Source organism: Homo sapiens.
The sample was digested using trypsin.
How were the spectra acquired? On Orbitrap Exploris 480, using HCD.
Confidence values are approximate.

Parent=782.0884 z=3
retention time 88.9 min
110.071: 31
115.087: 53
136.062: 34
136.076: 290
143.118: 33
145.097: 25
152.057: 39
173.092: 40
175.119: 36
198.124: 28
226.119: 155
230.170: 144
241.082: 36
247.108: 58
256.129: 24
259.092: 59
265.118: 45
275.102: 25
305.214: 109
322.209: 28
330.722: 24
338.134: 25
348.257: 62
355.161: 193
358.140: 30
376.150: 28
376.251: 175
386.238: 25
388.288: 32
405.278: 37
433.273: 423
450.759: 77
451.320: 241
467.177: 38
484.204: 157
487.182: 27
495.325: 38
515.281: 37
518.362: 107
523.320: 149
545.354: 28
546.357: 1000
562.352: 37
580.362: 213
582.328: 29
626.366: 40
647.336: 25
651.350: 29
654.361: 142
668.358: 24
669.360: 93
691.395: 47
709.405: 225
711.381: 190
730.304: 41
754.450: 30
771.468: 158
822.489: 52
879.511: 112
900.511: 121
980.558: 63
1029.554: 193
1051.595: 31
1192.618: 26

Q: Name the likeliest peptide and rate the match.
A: (+304.21)-QIPQEEYTATGLEEK(+304.21)
Confidence: very high, 99%

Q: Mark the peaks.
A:
y1: 451.320
y2: 580.362
y3: 709.405
y4: 822.489
y5: 879.511
y6: 980.558
y7: 1051.595
b1: 433.273
b2: 546.357
b4: 771.468
b5: 900.511
b6: 1029.554
b7: 1192.618
y2-H2O: 562.352
y3-H2O: 691.395
a1: 405.278
a2: 518.362
int. TA-CO: 145.097
int. TA: 173.092
int. PQ-CO: 198.124
int. PQ: 226.119
int. EE-H2O: 241.082
int. YT-H2O: 247.108
int. EE: 259.092
int. YT: 265.118
int. PQE: 355.161
int. PQEE: 484.204
immonium Y: 136.076
cleaved tag: 305.214

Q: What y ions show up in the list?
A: y1, y2, y3, y4, y5, y6 and y7.

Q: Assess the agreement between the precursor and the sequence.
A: The theoretical value, m/z 782.0891, yields a relative error of -0.9 ppm.

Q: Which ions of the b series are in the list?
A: b1, b2, b4, b5, b6 and b7.